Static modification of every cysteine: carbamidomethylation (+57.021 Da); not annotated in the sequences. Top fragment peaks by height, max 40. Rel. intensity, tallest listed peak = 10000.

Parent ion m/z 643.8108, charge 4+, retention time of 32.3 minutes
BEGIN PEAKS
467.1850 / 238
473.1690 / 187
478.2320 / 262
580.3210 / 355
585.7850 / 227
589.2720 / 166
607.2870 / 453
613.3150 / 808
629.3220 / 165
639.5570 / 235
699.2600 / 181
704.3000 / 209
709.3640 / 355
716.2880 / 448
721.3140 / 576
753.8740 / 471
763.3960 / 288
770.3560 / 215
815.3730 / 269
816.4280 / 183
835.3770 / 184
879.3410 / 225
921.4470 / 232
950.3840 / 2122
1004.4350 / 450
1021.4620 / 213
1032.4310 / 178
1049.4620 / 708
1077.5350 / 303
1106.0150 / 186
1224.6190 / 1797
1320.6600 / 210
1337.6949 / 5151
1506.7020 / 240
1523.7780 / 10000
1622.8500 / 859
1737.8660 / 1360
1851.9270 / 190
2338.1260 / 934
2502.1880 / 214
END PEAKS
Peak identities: {"580.3210": "y4", "709.3640": "y5", "921.4470": "y7", "1077.5350": "y8", "1224.6190": "y9", "1337.6949": "y10", "1523.7780": "y11", "1622.8500": "y12", "1737.8660": "y13", "1851.9270": "y14", "2338.1260": "y18", "478.2320": "b4", "721.3140": "b6", "950.3840": "b8", "1049.4620": "b9", "1320.6600": "y10-NH3", "753.8740": "y11-NH3^2", "589.2720": "b5-H2O", "704.3000": "b6-NH3", "467.1850": "b8-NH3^2", "1032.4310": "b9-NH3", "1021.4620": "a9", "639.5570": "precursor-NH3^4"}
Proposed peptides:
1. AYKDENNDVWLFRPDENYKR: 99%
Modifications: none; Calculated monoisotopic mass: 2571.2142 Da; Mass error: -0.1 ppm; Stretches of unproven order: A1-Y2, K3-D4, E5-N6, P14-D15, N17-R20

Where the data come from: Derived from Flavobacterium johnsoniae. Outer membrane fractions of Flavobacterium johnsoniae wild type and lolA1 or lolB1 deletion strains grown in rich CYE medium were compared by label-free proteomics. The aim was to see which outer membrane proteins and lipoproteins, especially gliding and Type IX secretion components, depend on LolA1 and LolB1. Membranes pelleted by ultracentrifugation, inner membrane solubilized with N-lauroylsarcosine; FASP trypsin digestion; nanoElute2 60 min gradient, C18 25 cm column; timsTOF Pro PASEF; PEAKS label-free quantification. For digestion, trypsin was used. Analysis was carried out on timsTOF Pro.